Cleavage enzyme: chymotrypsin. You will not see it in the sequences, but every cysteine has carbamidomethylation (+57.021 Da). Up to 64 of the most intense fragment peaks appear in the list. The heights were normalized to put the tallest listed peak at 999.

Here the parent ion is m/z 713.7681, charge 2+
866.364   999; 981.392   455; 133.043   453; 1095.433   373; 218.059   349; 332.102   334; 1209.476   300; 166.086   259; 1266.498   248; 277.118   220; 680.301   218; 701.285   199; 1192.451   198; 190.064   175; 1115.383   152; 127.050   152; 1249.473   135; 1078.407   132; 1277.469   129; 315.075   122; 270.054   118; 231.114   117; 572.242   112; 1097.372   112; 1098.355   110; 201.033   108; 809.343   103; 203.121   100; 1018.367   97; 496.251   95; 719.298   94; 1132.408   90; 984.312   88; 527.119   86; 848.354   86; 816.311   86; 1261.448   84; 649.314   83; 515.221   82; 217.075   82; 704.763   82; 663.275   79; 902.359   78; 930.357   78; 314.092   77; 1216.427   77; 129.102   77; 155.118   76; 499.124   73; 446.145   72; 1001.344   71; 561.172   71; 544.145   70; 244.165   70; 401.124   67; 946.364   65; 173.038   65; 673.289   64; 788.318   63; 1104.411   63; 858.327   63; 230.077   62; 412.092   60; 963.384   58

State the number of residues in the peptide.
The peptide is 12 residues long.

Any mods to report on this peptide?
None.

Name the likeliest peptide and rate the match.
CGNNDGERDNEF
Est. probability: 99%

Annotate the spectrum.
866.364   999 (y7); 981.392   455 (y8); 133.043   453 (a1); 1095.433   373 (y9); 218.059   349 (b2); 332.102   334 (b3); 1209.476   300 (y10); 166.086   259 (y1); 1266.498   248 (y11); 277.118   220 (y2-H2O); 680.301   218 (y5); 701.285   199 (?); 1192.451   198 (y10-NH3); 190.064   175 (a2); 1115.383   152 (b10-NH3); 127.050   152 (?); 1249.473   135 (y11-NH3); 1078.407   132 (y9-NH3); 1277.469   129 (?); 315.075   122 (b3-NH3); 270.054   118 (?); 231.114   117 (?); 572.242   112 (?); 1097.372   112 (?); 1098.355   110 (?); 201.033   108 (?); 809.343   103 (y6); 203.121   100 (?); 1018.367   97 (b9); 496.251   95 (?); 719.298   94 (?); 1132.408   90 (b10); 984.312   88 (?); 527.119   86 (?); 848.354   86 (y7-H2O); 816.311   86 (?); 1261.448   84 (b11); 649.314   83 (?); 515.221   82 (internal ERDN); 217.075   82 (?); 704.763   82 (precursor-H2O^2+); 663.275   79 (y5-NH3); 902.359   78 (?); 930.357   78 (?); 314.092   77 (b3-H2O); 1216.427   77 (?); 129.102   77 (?); 155.118   76 (?); 499.124   73 (?); 446.145   72 (b4); 1001.344   71 (b9-NH3); 561.172   71 (b5); 544.145   70 (b5-NH3); 244.165   70 (?); 401.124   67 (?); 946.364   65 (?); 173.038   65 (?); 673.289   64 (?); 788.318   63 (?); 1104.411   63 (a10); 858.327   63 (?); 230.077   62 (internal ND); 412.092   60 (?); 963.384   58 (y8-H2O)